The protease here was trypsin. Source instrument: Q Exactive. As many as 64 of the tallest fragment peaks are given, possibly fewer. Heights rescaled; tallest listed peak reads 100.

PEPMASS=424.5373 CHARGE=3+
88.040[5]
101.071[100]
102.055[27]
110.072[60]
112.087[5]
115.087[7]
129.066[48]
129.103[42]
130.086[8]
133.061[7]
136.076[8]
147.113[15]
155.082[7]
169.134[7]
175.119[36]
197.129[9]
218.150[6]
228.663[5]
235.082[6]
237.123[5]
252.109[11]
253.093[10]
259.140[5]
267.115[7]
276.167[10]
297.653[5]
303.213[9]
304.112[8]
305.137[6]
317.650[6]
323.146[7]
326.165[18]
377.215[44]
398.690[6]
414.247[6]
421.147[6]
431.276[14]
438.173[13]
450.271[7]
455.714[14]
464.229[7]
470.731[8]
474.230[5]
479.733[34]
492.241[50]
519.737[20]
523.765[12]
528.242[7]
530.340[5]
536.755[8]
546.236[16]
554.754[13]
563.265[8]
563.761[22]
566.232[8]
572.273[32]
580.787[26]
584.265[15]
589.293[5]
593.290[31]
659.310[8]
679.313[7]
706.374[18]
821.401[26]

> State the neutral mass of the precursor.
That works out to 1270.590 Da: (m/z − 1.00728) × 3.

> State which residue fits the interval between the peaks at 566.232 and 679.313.
The difference is 113.081, which corresponds to leucine or isoleucine (L/I), residue mass 113.084.

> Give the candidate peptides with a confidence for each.
GAANHDLTDTTR
Conf.: firm

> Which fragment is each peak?
101.071 is a2; 110.072 is imm H; 492.241 is y4; 129.066 is b2; 377.215 is y3; 175.119 is y1; 479.733 is y8++; 572.273 is y10++; 593.290 is y5; 821.401 is y7; 563.761 is y10-NH3++; 706.374 is y6; 438.173 is int. ANHD; 252.109 is int. NH; 253.093 is int. HD; 276.167 is y2; 536.755 is y9++; 566.232 is b6; 563.265 is y10-H2O++; 470.731 is y8-H2O++; 528.242 is y9-NH3++; 679.313 is b7; 323.146 is int. ANH; 474.230 is y4-H2O; 88.040 is imm D; 112.087 is imm R-NH3; 259.140 is y2-NH3

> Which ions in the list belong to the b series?
b2, b6 and b7.

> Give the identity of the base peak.
For m/z 101.071, the assignment is a2: the first 2 residues (GA), charge 1+, minus CO.

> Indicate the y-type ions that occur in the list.
y1, y2, y3, y4, y5, y6, y7, y8, y9 and y10.